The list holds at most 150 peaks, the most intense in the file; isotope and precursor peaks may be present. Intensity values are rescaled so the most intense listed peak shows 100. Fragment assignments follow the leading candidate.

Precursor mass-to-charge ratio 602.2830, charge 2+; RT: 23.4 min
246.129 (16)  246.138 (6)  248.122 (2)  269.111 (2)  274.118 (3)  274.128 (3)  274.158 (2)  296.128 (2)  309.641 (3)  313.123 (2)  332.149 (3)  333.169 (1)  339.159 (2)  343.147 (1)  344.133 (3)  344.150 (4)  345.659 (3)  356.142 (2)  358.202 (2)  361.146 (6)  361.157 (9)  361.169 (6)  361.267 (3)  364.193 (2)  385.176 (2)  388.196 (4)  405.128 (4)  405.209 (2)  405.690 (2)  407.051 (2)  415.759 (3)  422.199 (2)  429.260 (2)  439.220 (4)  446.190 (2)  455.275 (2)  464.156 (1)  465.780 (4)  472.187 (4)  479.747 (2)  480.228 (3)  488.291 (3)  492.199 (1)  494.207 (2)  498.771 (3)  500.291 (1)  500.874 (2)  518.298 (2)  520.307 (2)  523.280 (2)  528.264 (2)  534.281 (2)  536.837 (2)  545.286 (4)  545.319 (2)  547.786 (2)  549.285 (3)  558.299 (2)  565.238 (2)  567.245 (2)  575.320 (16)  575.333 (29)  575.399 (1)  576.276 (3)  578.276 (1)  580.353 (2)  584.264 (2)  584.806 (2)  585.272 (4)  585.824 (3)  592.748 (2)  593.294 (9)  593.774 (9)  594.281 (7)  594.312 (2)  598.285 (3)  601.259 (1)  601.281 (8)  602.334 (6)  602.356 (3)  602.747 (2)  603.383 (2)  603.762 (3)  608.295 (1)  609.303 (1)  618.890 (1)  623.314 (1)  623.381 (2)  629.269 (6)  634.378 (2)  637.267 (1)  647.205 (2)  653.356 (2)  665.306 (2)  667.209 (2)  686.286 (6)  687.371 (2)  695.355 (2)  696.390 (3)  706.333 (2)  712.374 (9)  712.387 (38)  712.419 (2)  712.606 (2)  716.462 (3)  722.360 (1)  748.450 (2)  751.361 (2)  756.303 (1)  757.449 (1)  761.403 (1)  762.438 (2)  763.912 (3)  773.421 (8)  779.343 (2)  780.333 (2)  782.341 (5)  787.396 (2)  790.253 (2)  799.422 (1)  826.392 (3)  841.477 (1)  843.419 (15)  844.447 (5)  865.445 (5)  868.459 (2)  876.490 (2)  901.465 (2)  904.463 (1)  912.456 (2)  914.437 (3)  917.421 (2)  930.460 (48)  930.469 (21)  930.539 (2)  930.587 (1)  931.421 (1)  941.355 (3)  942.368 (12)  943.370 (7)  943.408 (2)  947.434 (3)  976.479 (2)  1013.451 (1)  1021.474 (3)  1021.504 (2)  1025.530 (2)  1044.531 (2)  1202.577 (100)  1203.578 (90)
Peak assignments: 405.209 y3, 518.298 y4, 575.320 y5, 712.374 y6, 843.419 y7, 930.460 y8, 274.118 b2, 361.157 b3, 492.199 b4, 629.269 b5, 686.286 b6, 500.291 y4-H2O, 558.299 y5-NH3, 695.355 y6-NH3, 826.392 y7-NH3, 912.456 y8-H2O, 1025.530 y9-H2O, 343.147 b3-H2O, 246.129 a2, 593.294 p-H2O(2+), 593.774 p-NH3(2+), 1203.578 p, 356.142 int. SMH, 594.281 p-NH3(2+)+i
What it could be: {"C[Carbamidomethyl]ISMHGITER": "99%"}
Measured neutral mass: 1202.551 Da

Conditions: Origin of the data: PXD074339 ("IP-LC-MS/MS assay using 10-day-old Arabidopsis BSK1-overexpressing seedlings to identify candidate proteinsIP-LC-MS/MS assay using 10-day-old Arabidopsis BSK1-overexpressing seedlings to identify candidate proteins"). Organism: Arabidopsis thaliana. Recorded for this sample: material: seedlings; time: 10 days; extract: anti-GFP immunoprecipitation. Proteins were subjected to digestion with trypsin. Instrument used: timsTOF Pro. Fragmentation used: CID.